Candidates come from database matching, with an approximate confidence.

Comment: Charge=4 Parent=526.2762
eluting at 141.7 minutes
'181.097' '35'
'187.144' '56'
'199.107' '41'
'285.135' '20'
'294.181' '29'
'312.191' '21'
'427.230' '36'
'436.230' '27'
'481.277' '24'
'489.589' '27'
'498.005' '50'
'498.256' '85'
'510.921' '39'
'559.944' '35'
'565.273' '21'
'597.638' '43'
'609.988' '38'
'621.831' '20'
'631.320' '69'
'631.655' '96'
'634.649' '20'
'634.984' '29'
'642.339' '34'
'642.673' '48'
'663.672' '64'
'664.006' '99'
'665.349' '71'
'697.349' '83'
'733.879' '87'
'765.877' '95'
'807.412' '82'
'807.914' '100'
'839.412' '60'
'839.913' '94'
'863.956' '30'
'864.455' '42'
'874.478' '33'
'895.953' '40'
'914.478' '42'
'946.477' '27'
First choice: IPTLFHSM(+15.99)ERPVLEFNR
Conf.: 0.99
Modified residues: oxidation on M8; Formula: C95H148N26O26S; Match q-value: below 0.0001; Source protein: Orotidine-5'-phosphate decarboxylase (pyrF, Q8KG39); Position in protein: 30-46
Assigned peaks:
b3-H2O 294.18
b3 312.19
y3 436.23
y16 4+ 498.01
y16 4+ isotope 498.26
y12 3+ 510.92
y13 3+ 559.94
y4 565.27
y14 3+ 597.64
y15 3+ 631.32
y15 3+ isotope 631.66
y16 3+ 663.67
y16 3+ isotope 664.01
y11-CH4SO 2+ 665.35
y11 2+ 697.35
y12-CH4SO 2+ 733.88
y12 2+ 765.88
y13-CH4SO 2+ 807.41
y13-CH4SO 2+ isotope 807.91
y13 2+ 839.41
y13 2+ isotope 839.91
y14-CH4SO 2+ 863.96
y14-CH4SO 2+ isotope 864.46
y7 874.48
y14 2+ 895.95
y15-CH4SO 2+ 914.48
y15 2+ 946.48

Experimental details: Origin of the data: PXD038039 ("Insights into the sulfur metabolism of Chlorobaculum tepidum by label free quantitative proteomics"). The biological material was derived from Chlorobaculum tepidum TLS. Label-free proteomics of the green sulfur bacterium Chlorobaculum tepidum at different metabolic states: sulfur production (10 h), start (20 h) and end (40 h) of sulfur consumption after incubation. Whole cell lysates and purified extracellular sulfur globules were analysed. Recorded for this sample: material: whole cell lysate; time: 40 hours post incubation. Digestion: trypsin. Ion dissociation was performed by HCD.